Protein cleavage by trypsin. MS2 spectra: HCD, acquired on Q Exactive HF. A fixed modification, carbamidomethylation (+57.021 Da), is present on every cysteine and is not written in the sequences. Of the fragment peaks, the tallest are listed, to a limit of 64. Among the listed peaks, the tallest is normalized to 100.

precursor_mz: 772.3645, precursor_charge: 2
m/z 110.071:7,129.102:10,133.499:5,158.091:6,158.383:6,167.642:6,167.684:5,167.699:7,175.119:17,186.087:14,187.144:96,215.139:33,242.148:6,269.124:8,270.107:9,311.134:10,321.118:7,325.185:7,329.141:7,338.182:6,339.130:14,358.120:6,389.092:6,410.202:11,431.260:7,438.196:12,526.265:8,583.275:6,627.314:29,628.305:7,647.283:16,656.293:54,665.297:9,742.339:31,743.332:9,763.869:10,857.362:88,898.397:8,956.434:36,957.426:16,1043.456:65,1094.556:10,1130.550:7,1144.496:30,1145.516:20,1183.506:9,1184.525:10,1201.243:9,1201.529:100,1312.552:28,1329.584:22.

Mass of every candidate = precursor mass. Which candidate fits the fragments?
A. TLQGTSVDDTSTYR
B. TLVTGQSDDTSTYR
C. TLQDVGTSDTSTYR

A
Matched b and y ions stand at 13 for A, 9 for B and 9 for C.

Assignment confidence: 99%
What each peak is:
m/z 175.119: y1
m/z 338.182: y2
m/z 526.265: y4
m/z 627.314: y5
m/z 742.339: y6
m/z 857.362: y7
m/z 956.434: y8
m/z 1043.456: y9
m/z 1144.496: y10
m/z 1201.529: y11
m/z 1329.584: y12
m/z 665.297: y12(2+)
m/z 215.139: b2
m/z 158.091: y1-NH3
m/z 1183.506: y11-H2O
m/z 1184.525: y11-NH3
m/z 1312.552: y12-NH3
m/z 656.293: y12-H2O(2+)
m/z 325.185: b3-H2O
m/z 187.144: a2
m/z 186.087: internal QG
m/z 242.148: internal LQ